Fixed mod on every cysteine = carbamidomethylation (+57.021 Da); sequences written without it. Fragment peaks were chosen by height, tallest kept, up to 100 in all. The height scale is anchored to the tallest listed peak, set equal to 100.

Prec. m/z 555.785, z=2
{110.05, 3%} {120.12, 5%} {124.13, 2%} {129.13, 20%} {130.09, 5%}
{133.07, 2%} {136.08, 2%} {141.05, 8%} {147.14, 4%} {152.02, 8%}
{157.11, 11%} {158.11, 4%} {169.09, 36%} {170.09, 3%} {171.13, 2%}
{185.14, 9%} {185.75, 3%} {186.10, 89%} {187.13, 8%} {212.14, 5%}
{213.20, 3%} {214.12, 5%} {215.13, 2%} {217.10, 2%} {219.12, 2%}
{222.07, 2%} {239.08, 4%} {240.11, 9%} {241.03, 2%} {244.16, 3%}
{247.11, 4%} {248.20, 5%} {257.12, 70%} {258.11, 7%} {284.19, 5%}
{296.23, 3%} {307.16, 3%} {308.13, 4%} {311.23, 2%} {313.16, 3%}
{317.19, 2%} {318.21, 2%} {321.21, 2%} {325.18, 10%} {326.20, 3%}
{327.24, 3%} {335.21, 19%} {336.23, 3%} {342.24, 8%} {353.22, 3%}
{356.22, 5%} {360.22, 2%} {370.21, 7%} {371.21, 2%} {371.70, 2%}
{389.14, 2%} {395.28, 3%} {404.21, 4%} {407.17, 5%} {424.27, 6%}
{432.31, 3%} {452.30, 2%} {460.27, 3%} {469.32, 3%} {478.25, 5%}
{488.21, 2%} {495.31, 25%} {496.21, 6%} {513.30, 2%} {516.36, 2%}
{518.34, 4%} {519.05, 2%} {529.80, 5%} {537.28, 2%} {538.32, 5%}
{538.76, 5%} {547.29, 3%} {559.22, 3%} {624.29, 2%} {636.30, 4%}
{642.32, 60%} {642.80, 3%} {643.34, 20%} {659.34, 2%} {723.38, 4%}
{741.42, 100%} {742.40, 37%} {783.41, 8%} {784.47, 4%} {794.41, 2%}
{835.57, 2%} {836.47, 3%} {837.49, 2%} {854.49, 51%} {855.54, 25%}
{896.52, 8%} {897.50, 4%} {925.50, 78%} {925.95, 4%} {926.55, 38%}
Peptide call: GQAIVFCSTK, 99%
Modified residues: only the fixed ones; Theoretical neutral mass: 1109.5539 Da; Backbone bonds with an ion: 8 of 9; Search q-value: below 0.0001; Source protein: DEAD/DEAH box helicase domain protein (Nmar_1182, A9A5S3); Organism: Nitrosopumilus maritimus; Observed mass: 1109.555 Da
Assignments:
120.12	imm F
129.13	y1-18
147.14	y1
169.09	b2-17
186.10	b2
239.08	b3-18
240.11	b3-17
248.20	y2
257.12	b3
317.19	y3-18
318.21	y3-17
335.21	y3
342.24	a4
353.22	b4-17
370.21	b4
452.30	b5-17
469.32	b5
478.25	y4-17
495.31	y4
496.21	y4 isotope
624.29	y5-18
642.32	y5
723.38	y6-18
741.42	y6
742.40	y6 isotope
836.47	y7-18
854.49	y7
855.54	y7 isotope
925.50	y8

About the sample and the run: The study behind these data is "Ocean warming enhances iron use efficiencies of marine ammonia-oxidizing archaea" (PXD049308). Species of origin: Nitrosopumilus maritimus SCM1. Sample conditions: strain: SCM1; material: whole cells; medium: trace metal clean medium with 1 mM ammonia. The peptides come from proteins digested with trypsin. The measurements were made on Orbitrap Fusion. Fragment masses are of low resolution, good to about 0.5 m/z.